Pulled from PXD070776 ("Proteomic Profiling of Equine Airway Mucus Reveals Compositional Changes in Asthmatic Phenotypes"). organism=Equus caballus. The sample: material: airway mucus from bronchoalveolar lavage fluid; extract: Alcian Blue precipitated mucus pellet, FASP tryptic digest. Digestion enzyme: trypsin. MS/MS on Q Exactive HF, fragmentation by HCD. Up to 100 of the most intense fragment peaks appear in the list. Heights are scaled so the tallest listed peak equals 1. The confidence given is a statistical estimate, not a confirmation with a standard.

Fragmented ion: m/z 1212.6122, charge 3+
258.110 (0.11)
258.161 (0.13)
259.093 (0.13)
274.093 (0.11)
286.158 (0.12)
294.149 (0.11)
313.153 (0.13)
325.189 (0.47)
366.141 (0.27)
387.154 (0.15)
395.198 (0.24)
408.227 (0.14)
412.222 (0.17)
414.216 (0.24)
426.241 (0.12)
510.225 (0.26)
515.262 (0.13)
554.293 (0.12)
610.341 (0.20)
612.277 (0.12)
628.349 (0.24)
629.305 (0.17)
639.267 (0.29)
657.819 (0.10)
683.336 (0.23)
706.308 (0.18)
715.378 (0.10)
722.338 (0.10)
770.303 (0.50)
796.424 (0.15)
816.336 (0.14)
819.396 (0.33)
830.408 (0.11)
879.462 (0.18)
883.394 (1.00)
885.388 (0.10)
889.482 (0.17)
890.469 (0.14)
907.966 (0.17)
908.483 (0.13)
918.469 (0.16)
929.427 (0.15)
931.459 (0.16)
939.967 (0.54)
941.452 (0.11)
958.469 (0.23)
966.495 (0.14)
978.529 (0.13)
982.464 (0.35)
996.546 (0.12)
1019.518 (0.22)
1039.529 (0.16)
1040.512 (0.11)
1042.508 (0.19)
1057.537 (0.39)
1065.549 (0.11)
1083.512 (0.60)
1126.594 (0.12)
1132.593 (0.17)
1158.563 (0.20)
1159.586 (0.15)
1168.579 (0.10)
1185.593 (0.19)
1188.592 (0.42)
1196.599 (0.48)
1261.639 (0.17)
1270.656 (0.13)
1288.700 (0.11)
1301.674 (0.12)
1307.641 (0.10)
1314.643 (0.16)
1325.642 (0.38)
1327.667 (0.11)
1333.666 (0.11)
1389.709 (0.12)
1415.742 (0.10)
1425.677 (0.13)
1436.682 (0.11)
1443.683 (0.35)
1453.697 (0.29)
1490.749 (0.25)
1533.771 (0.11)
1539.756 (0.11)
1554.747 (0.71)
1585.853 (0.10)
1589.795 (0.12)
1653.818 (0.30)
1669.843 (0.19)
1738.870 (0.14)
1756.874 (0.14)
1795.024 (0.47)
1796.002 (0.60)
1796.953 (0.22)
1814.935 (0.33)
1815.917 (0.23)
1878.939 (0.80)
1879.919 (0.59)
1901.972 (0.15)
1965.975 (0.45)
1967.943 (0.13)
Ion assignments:
294.149: y2+ +M(+15.99)K
395.198: y3+ +T
510.225: y4+ +D
639.267: y5+ +E
770.303: y6+ +M
883.394: y7+ +L
982.464: y8+ +V
1083.512: y9+ +T
1196.599: y10+ +L
1325.642: y11+ +E
1453.697: y12+ +Q
1554.747: y13+ +T
1653.818: y14+ +V
1878.939: y16+ +PQ
939.967: y16++
1965.975: y17+ +S
286.158: b2+ +WV
414.216: b3+ +Q
515.262: b4+ +T
628.349: b5+ +L
715.378: b6+ +S
830.408: b7+ +D
958.469: b8+ +Q
1057.537: b9+ +V
1185.593: b10+ +Q
1314.643: b11+ +E
1443.683: b12+ +E
1669.843: b14+ +LL
1756.874: b15+ +S
706.308: y6-CH4SO+
819.396: y7-CH4SO+
918.469: y8-CH4SO+
1019.518: y9-CH4SO+
1132.593: y10-CH4SO+
1261.639: y11-CH4SO+
1389.709: y12-CH4SO+
1436.682: y12-NH3+
1490.749: y13-CH4SO+
1814.935: y16-CH4SO+
907.966: y16-CH4SO++
931.459: y16-NH3++
1901.972: y17-CH4SO+
610.341: b5-H2O+
1039.529: b9-H2O+
1040.512: b9-NH3+
1168.579: b10-NH3+
1425.677: b12-H2O+
1738.870: b15-H2O+
258.161: a2+
258.110: int(QE)
259.093: int(EE)
313.153: int(SPQ)
325.189: int(PQV)
387.154: int(QEE)
412.222: int(SPQV)
554.293: int(PQVTQ)
683.336: int(PQVTQE)
Shortlist: {"WVQTLSDQVQEELLSPQVTQELTVLMEDTM(+15.99)K selected as M+1": "confident"}
Molecular formula: C157H256N38O56S2 | Intensity explained: 67% | Source protein: Apolipoprotein E (APOE, F6VBP9) | Residues: 54-84